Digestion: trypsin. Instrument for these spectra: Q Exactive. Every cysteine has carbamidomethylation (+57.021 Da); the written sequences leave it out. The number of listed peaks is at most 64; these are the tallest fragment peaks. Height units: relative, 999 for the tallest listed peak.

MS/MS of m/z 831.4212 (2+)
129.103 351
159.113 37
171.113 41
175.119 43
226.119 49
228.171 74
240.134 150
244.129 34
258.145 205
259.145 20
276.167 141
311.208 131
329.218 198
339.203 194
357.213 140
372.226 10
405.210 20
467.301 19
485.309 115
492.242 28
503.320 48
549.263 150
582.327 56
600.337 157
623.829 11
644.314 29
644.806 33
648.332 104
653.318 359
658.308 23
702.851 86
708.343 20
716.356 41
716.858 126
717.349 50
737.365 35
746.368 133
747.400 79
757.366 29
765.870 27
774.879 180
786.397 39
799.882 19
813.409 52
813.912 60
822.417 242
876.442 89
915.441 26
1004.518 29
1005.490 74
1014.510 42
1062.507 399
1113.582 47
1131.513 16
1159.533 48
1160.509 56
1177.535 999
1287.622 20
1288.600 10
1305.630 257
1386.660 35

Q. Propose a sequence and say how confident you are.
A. IGSVKN[+0.9840]GEEVVGSETR (high)

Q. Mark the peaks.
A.
m/z 171.113: b2
m/z 175.119: y1
m/z 228.171: int. VK
m/z 240.134: b3-H2O
m/z 244.129: int. KN[+0.9840]
m/z 258.145: b3
m/z 259.145: b3 iso1
m/z 276.167: y2
m/z 329.218: a4
m/z 339.203: b4-H2O
m/z 357.213: b4
m/z 372.226: int. GSVK
m/z 405.210: y3
m/z 467.301: b5-H2O
m/z 485.309: b5
m/z 492.242: y4
m/z 549.263: y5
m/z 582.327: b6-H2O
m/z 600.337: b6
m/z 644.314: y12-H2O++
m/z 644.806: y12-NH3++
m/z 648.332: y6
m/z 653.318: y12++
m/z 702.851: y13++
m/z 737.365: y14-H2O++
m/z 746.368: y14++
m/z 747.400: y7
m/z 765.870: y15-H2O++
m/z 774.879: y15++
m/z 786.397: b8
m/z 822.417: prec-H2O++
m/z 876.442: y8
m/z 915.441: b9
m/z 1005.490: y9
m/z 1014.510: b10
m/z 1062.507: y10
m/z 1113.582: b11
m/z 1159.533: y11-H2O
m/z 1160.509: y11-NH3
m/z 1177.535: y11
m/z 1287.622: y12-H2O
m/z 1288.600: y12-NH3
m/z 1305.630: y12

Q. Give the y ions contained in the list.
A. y1, y2, y3, y4, y5, y6, y7, y8, y9, y10, y11, y12, y13, y14 and y15.

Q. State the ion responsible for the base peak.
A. Ion y11 is the peak at m/z 1177.535: the last 11 residues (NGEEVVGSETR), charge 1+.